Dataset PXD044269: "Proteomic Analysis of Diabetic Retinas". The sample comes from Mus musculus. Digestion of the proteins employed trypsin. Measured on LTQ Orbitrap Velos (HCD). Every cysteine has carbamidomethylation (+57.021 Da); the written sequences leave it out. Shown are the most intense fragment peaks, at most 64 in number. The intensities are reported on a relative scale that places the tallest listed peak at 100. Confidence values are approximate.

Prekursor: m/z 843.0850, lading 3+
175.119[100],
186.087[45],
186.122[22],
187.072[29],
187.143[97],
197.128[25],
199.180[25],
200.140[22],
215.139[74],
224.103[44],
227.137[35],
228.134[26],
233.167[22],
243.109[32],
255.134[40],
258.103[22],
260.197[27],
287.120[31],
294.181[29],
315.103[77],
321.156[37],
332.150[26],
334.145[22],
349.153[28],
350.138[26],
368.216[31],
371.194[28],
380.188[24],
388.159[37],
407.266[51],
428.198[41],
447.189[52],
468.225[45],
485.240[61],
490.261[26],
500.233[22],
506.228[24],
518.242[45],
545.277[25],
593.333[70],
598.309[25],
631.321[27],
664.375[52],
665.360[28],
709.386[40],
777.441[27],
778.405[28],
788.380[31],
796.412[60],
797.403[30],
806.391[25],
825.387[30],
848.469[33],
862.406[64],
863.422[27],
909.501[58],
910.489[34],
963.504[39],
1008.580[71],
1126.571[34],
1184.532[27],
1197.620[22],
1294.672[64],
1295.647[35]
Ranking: {"GQGVYLGMPGCLPAYDALAGEFIK": 0.99}
Modified residues: only the fixed ones
Theoretical neutral mass: 2526.2287 Da
Matched intensity: 27%
Cleavages seen: 12 of 23
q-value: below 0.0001
Taxon: Mus musculus
Order not fixed by the main ion series: G1-Q2, V4-M8, P9-L12, D16-A17, G20-E21, I23-K24
What each peak is: y2 = 260.20, y3 = 407.27, y5 = 593.33, y6 = 664.38, y7 = 777.44, y9 = 963.50, y10 = 1126.57, y11 = 1197.62, y12 = 1294.67, b2 = 186.09, b3 = 243.11, b8 = 806.39, b8-H2O = 788.38, AYD internal = 350.14, DALA internal = 371.19, PGCL internal = 428.20, PAYD internal = 447.19